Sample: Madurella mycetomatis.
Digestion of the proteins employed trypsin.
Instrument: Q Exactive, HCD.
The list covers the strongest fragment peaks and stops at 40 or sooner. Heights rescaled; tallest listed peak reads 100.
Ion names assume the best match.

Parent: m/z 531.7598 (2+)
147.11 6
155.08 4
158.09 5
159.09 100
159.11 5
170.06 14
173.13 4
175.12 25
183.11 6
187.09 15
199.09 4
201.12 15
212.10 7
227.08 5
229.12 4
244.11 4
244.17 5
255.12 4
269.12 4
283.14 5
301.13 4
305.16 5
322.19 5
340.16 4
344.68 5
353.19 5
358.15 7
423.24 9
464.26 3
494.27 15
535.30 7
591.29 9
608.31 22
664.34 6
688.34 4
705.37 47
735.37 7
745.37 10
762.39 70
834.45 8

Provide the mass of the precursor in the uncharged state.
Using (m/z − 1.00728) × 2, the mass is 1061.505 Da.

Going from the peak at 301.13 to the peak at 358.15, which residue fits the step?
The gap equals 57.02 and corresponds to glycine (G), which has a residue mass of 57.02.

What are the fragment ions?
int GP (155.08) | y1-NH3 (158.09) | imm(W) (159.09) | y1 (175.12) | int PN (212.10) | int GW (244.11) | int GPN (269.12) | int PNA (283.14) | b3 (301.13) | y2-NH3 (305.16) | y2 (322.19) | int GPNA (340.16) | y6-NH3++ (344.68) | y6++ (353.19) | b4 (358.15) | y3 (423.24) | y4 (494.27) | y5-NH3 (591.29) | y5 (608.31) | y6-NH3 (688.34) | y6 (705.37) | y7-NH3 (745.37) | y7 (762.39)

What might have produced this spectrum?
GGWGPNATFR
Match confidence: 99%
Close rivals: none

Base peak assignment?
m/z 159.09 represents imm(W), namely the immonium ion of tryptophan.

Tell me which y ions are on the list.
y1, y2, y3, y4, y5, y6 and y7.

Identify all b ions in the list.
b3 and b4.